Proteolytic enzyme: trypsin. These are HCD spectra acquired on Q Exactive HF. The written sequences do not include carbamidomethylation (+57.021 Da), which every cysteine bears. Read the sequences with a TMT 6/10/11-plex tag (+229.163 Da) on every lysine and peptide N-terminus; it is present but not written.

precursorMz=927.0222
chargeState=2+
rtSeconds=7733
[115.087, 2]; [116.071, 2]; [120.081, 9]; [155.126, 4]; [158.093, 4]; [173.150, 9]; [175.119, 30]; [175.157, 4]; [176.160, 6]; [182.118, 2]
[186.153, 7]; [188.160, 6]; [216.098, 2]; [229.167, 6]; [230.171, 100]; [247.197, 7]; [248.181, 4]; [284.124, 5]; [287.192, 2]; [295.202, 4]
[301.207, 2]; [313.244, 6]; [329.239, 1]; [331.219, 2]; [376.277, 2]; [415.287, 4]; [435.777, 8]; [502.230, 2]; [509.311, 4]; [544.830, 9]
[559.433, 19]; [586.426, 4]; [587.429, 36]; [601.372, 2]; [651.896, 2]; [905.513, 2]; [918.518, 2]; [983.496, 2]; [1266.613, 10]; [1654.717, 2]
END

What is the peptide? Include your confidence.
KPGEFALTGGFDR, probability 0.99

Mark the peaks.
175.119 y1, 983.496 y9, 1266.613 y12, 587.429 b1, 544.830 b6++, 601.372 b7++, 651.896 b8++, 158.093 y1-NH3, 559.433 a1, 216.098 TGG internal, 284.124 PGE internal, 502.230 PGEFA internal, 120.081 Imm-F, 230.171 tag ion